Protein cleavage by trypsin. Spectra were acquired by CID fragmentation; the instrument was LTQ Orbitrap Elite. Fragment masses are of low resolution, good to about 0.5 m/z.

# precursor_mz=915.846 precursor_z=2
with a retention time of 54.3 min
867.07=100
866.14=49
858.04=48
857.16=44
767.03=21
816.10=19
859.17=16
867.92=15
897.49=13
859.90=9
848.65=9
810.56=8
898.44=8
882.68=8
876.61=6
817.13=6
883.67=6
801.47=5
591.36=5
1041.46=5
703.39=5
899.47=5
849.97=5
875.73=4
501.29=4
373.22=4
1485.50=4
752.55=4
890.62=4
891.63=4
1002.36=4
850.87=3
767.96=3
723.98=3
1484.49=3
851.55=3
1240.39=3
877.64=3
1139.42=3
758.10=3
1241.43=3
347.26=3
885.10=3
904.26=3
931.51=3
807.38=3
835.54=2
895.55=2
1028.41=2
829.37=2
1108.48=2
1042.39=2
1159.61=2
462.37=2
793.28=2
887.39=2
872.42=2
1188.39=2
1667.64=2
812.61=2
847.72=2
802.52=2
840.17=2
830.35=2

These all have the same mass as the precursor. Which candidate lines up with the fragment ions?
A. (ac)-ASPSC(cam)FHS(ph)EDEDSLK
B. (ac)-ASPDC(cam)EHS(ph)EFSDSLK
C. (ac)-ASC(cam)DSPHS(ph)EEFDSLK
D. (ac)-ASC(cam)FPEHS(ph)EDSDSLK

Selected: A, (ac)-ASPSC(cam)FHS(ph)EDEDSLK. The b and y ions that match come to 14 for A, 6 for B, 6 for C and 6 for D.

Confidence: 99%
Peak labels:
- parent-H3PO4 2+, 867.07
- y13-H3PO4 2+, 767.03
- y13 2+, 816.10
- y14-H3PO4 2+, 810.56
- y5, 591.36
- y9-H3PO4, 1041.46
- y8, 1002.36
- y11 2+, 723.98
- b12, 1484.49
- b10, 1240.39
- y9, 1139.42
- b10 isotope, 1241.43
- y3, 347.26
- y8-H3PO4, 904.26
- y7, 835.54
- b7, 829.37
- y9-H3PO4 isotope, 1042.39
- y4, 462.37
- y10-H3PO4, 1188.39